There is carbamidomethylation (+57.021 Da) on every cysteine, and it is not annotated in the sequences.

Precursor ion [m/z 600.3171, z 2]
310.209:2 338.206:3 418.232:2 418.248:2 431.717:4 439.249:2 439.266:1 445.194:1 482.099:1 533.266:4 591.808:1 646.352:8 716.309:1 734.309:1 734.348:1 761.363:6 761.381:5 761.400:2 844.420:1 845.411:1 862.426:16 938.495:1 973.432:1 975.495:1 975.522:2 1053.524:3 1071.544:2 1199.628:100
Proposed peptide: (pyro)-QIITDLDRDK
Confidence in the match: 99%
Mods: cyclisation to pyroglutamate on the N-terminus | Calculated monoisotopic mass: 1198.6194 Da | Precursor error: +0.2 ppm | Explained intensity: 87% | Cleavages seen: 7 of 9 | From protein: EF-hand domain-containing protein (D915_004833, A0A4E0RDJ9) | Position in protein: 10-19 | Organism: Fasciola hepatica | Residues whose order the peaks leave open: Q1-I2, D7-R8
Explained peaks:
533.266: y(4)
646.352: y(5) +L
761.381: y(6) +D
862.426: y(7) +T
431.717: y(7)^2
975.522: y(8) +I
338.206: b(3) +(pyro)-QII
439.249: b(4) +T
938.495: b(8)
1053.524: b(9) +D
844.420: y(7)-18
845.411: y(7)-17
310.209: a(3)
591.808: parent-17^2
1199.628: parent
445.194: internal TDLD

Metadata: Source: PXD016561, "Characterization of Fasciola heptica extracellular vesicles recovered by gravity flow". The material is from Fasciola hepatica. The study characterises the protein cargo of extracellular vesicles released in vitro by adult Fasciola hepatica and isolated by a gravity flow dialysis method, comparing it with vesicles from differential centrifugation, and tests their immunomodulatory effects on murine dendritic cells. The deposited data are a shotgun proteomics identification of the gravity-flow vesicles. Digestion was done with trypsin.